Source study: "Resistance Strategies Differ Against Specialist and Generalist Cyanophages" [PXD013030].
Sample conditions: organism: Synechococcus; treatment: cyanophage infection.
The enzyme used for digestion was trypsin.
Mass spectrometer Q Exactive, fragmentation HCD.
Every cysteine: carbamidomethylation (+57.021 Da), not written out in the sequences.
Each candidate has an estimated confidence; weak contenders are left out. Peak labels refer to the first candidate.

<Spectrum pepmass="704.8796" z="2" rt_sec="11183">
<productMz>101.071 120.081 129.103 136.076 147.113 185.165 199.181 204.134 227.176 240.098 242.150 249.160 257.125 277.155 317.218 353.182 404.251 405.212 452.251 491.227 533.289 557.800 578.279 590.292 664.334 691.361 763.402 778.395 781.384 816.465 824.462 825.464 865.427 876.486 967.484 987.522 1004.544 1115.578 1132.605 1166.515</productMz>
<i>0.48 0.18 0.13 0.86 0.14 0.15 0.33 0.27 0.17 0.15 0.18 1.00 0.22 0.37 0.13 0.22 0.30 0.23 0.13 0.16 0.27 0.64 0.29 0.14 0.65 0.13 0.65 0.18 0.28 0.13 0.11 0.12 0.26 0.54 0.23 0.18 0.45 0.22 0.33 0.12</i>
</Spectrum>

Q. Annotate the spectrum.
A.
101.07 imm Q
129.10 y1-H2O+
136.08 imm Y
147.11 y1+
204.13 y2+
242.15 int. LQ
249.16 a2+
257.13 int. QQ
277.16 b2+
317.22 y3+
404.25 y4+
405.21 b3+
533.29 y5+
557.80 y10-H2O++
664.33 y6+
763.40 y7+
876.49 y8+
987.52 y9-NH3+
1004.54 y9+
1115.58 y10-NH3+
1132.61 y10+

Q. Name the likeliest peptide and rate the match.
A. YLQQLVMESLGK, probability 99%

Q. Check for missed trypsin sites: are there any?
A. No.

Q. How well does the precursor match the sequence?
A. From the calculated m/z, 704.8789, an error of +1.0 ppm follows.

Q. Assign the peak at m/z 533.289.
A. At m/z 533.289: y5+, corresponding to the last 5 residues (ESLGK), charge 1+.

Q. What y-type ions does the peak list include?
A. y1, y2, y3, y4, y5, y6, y7, y8, y9 and y10.